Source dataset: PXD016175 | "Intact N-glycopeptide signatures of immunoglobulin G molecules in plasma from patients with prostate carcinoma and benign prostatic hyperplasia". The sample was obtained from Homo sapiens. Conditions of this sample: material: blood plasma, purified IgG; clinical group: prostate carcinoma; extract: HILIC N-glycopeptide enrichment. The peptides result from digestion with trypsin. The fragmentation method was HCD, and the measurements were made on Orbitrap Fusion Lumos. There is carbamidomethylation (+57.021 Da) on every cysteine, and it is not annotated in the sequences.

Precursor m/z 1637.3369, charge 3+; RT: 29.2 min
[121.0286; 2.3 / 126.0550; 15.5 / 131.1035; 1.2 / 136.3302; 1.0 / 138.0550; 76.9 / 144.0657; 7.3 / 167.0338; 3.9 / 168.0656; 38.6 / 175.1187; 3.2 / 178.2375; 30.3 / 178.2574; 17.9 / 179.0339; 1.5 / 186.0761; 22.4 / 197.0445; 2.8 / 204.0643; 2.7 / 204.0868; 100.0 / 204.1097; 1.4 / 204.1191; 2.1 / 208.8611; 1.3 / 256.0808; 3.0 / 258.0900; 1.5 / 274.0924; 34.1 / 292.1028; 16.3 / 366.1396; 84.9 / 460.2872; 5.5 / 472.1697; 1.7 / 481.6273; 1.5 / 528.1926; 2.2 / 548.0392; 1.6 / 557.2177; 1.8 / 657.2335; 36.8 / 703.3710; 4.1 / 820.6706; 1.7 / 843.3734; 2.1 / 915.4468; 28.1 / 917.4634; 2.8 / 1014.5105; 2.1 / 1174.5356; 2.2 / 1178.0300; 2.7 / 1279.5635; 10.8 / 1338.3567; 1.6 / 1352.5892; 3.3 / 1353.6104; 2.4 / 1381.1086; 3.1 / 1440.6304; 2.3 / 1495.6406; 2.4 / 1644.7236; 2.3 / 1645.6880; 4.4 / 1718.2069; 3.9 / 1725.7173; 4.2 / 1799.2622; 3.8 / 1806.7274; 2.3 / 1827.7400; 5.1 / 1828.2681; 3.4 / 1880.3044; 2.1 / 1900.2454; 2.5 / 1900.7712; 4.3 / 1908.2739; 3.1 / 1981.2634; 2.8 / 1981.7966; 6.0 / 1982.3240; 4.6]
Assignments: 175.1187 -> y1+; 460.2872 -> y4+; 703.3710 -> y6+; 915.4468 -> y8+; 1014.5105 -> y9+; 1174.5356 -> y10+; 1495.6406 -> y13+; 1440.6304 -> b13+; 138.0550 -> oxonium HexNAc fragment; 144.0657 -> oxonium HexNAc fragment; 168.0656 -> oxonium HexNAc-2H2O; 186.0761 -> oxonium HexNAc-H2O; 204.0868 -> oxonium HexNAc; 274.0924 -> oxonium NeuAc-H2O; 292.1028 -> oxonium NeuAc; 366.1396 -> oxonium HexHexNAc; 528.1926 -> oxonium Hex2HexNAc; 657.2335 -> oxonium HexHexNAcNeuAc; 1178.0300 -> Y0++; 1279.5635 -> Y1++; 1352.5892 -> Y1+Fuc++; 1381.1086 -> Y2++; 557.2177 -> internal PDQDT
Possible sequences:
1) GLTFQQN(HexNAc5Hex5Fuc1NeuAc2)ASSM(ox)CVPDQDTAIR selected as M+1 (prob. 0.90)
Chemical formula: C194H314N36O106S2; Intensity explained: 76%; Cleavages seen: 7 of 20; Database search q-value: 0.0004; Neutral mass: 4908.989 Da (M+1 peak); Order not fixed by the main ion series: G1-A8, S9-M11, P14-D15, Q16-D17, T18-I20